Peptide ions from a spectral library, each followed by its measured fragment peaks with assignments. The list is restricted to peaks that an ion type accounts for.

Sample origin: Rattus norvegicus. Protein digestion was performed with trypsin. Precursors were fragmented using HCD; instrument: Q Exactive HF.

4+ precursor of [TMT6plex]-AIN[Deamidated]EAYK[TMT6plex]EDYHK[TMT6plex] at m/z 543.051
```text
102.056	13 "Imm-E"
110.072	55 "Imm-H"
136.076	69 "Imm-Y"
230.170	53 "cleaved tag"
257.171	77 "y2++"
273.135	6 "int(YH-CO)"
301.130	15 "int(YH)"
301.208	12 "b1"
338.703	57 "y3++"
376.276	100 "y1"
414.292	16 "b2"
513.336	40 "y2"
529.318	49 "b3"
602.333	8 "int(K[TMT6plex]ED)"
625.364	11 "b7++"
639.366	7 "y6++"
639.869	8 "y6++ 13C"
658.363	28 "b4"
676.401	12 "y3"
689.887	6 "b8++"
720.904	6 "y7++"
721.402	7 "y7++ 13C"
729.401	18 "b5"
747.399	83 "b9++"
756.417	7 "y8++"
765.400	7 "int(YK[TMT6plex]ED)"
791.423	6 "y4"
828.930	17 "b10++"
```
Confidence: 99%

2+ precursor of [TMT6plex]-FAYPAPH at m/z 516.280
```text
110.072	91 "Imm-H"
120.081	41 "Imm-F"
136.076	14 "Imm-Y"
156.077	66 "y1"
230.171	67 "cleaved tag"
235.120	68 "y2-H2O"
253.130	73 "y2"
448.278	32 "b2"
583.351	11 "a3"
611.340	100 "b3"
708.399	14 "b4"
751.438	23 "a5"
779.430	67 "b5"
```
Confidence: 99%

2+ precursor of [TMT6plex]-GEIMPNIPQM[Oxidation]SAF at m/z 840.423
```text
120.081	10 "Imm-F"
159.076	5 "int(SA)"
198.124	6 "int(PQ-CO)"
212.103	10 "int(PN)"
226.119	54 "int(PQ)"
230.171	26 "cleaved tag"
235.075	16 "int(M[Oxidation]S)"
306.112	10 "int(M[Oxidation]SA)"
373.155	41 "int(PQM[Oxidation])"
416.235	19 "b2"
460.186	16 "int(PQM[Oxidation]S)"
471.191	9 "y4"
501.324	8 "a3"
529.319	40 "b3"
531.224	17 "int(PQM[Oxidation]SA)"
660.360	100 "b4"
696.302	47 "y6"
871.456	92 "b6"
956.545	50 "a7"
984.540	98 "b7"
```
Confidence: 99%